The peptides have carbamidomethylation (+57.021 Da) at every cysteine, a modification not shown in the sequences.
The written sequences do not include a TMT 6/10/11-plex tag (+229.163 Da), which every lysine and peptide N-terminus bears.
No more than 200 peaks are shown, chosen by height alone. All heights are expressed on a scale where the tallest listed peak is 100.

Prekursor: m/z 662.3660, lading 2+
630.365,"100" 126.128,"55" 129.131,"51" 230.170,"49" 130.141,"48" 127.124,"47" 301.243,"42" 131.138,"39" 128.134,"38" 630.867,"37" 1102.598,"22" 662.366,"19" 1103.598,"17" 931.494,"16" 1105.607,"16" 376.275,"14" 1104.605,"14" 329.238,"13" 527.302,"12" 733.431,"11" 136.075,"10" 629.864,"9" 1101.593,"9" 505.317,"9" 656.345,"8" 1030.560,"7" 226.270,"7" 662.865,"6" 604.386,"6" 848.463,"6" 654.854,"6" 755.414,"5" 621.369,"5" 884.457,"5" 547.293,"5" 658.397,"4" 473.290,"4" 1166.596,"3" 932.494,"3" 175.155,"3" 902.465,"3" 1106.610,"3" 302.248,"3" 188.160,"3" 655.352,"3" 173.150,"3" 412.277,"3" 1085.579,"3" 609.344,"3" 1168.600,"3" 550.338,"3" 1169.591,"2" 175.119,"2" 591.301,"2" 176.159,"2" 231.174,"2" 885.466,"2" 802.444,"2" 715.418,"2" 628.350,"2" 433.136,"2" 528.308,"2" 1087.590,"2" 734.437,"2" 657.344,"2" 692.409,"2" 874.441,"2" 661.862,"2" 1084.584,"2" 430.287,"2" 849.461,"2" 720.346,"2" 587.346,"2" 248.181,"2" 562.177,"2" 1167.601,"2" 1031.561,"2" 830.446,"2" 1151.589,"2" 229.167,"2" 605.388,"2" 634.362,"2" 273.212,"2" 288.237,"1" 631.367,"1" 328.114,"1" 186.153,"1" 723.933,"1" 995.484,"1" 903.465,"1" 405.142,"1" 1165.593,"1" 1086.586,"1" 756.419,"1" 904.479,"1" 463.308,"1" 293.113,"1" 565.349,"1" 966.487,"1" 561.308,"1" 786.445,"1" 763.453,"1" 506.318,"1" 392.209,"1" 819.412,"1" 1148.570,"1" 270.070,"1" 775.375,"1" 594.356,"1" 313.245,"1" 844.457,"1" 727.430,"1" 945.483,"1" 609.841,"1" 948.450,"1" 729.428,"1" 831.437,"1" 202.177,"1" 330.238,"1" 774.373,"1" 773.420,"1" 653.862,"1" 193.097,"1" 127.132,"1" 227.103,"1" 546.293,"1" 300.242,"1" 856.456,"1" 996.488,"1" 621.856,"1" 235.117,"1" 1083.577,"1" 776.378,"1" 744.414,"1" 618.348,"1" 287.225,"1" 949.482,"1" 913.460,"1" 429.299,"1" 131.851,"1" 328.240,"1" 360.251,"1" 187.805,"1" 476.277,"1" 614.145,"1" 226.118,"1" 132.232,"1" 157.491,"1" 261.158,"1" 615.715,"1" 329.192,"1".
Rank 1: VM(+15.99)DEVEK
Match confidence: very strong
Other possibilities: -
Chemical formula: C51[13C]8H100N10[15N]2O19S
Precursor mass error: +1.3 ppm
Intensity explained: 72%
Bonds covered: 6 of 6
Source protein: Putative RNA-binding protein Luc7-like 2 (LUC7L2, Q9Y383)
Location: 155-161
Protein's organism: Homo sapiens
Residues the ladder does not order: none
Fragment assignments: 126.13 reporter | 127.12 reporter | 127.13 reporter | 128.13 reporter | 129.13 reporter | 130.14 reporter | 131.14 reporter | 230.17 cleaved tag | 231.17 cleaved tag M+1 | 301.24 a1 | 302.25 a1 M+1 | 329.24 b1 | 330.24 b1 M+1 | 376.28 y1 | 412.28 b2-CH4SO | 476.28 b2 | 505.32 y2 | 506.32 y2 M+1 | 527.30 b3-CH4SO | 528.31 b3-CH4SO M+1 | 591.30 b3 | 604.39 y3 | 605.39 y3 M+1 | 630.37 precursor-CH4SO 2+ | 630.87 precursor-CH4SO 2+ M+1 | 631.37 precursor-CH4SO 2+ M+2 | 656.35 b4-CH4SO | 657.34 b4-CH4SO M+1 | 662.37 precursor 2+ | 662.87 precursor 2+ M+1 | 715.42 y4-H2O | 720.35 b4 | 733.43 y4 | 734.44 y4 M+1 | 755.41 b5-CH4SO | 756.42 b5-CH4SO M+1 | 819.41 b5 | 830.45 y5-H2O | 831.44 y5-NH3 | 848.46 y5 | 849.46 y5 M+1 | 884.46 b6-CH4SO | 885.47 b6-CH4SO M+1 | 931.49 y6-CH4SO | 932.49 y6-CH4SO M+1 | 948.45 b6 | 995.48 y6 | 996.49 y6 M+1

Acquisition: The sample under study is from Homo sapiens. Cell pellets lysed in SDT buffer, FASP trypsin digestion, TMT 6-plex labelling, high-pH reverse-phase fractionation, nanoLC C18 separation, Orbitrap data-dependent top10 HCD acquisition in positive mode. Sample details: strain: SaOS-2; material: osteosarcoma cells; tmt mix: MST4 overexpression and empty vector control, three replicates each. Digestion protease: trypsin. Instrument and fragmentation method: Orbitrap Fusion, HCD.